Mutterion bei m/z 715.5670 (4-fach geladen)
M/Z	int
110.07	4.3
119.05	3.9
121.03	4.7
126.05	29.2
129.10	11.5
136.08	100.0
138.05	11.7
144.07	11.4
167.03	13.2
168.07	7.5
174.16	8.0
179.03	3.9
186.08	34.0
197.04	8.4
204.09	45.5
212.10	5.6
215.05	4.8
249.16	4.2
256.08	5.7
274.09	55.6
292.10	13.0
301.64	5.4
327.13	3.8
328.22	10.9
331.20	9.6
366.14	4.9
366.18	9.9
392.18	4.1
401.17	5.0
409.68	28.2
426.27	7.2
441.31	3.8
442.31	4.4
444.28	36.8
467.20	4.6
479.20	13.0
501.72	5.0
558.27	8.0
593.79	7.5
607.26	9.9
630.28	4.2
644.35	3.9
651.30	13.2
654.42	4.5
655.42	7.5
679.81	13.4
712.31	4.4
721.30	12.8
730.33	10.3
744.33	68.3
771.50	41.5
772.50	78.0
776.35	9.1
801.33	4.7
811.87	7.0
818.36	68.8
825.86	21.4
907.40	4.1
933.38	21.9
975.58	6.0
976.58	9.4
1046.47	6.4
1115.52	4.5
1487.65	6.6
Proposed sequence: DLHLC[Carbamidomethyl]HPELADGEYYIDPNQGC[Carbamidomethyl]SR - 99%
Mass error: +0.0 ppm | Explained intensity: 46% | Precursor neutral mass: 2858.239 Da
Identified fragments: 110.07 [Imm-H] | 136.08 [Imm-Y] | 212.10 [PN internal] | 327.13 [YY internal] | 366.18 [b3] | 392.18 [YID internal] | 401.17 [y7-NH3^2] | 409.68 [y7^2] | 467.20 [y8^2] | 479.20 [y4] | 501.72 [b8^2] | 558.27 [b9^2] | 593.79 [b10^2] | 607.26 [y5] | 651.30 [b11^2] | 679.81 [b12^2] | 721.30 [y6] | 744.33 [b13^2] | 776.35 [b6] | 801.33 [y7-NH3] | 818.36 [y7] | 825.86 [b14^2] | 907.40 [b15^2] | 933.38 [y8] | 1046.47 [y9] | 1115.52 [b9] | 1487.65 [b13]

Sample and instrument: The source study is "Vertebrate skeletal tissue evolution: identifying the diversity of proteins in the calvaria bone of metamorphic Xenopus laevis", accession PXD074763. Sample source (organism): Xenopus laevis. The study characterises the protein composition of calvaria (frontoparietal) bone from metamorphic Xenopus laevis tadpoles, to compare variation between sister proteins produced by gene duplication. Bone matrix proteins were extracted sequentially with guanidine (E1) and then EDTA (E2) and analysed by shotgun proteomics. The peptides result from digestion with trypsin. Data were collected with HCD fragmentation on Q Exactive HF-X.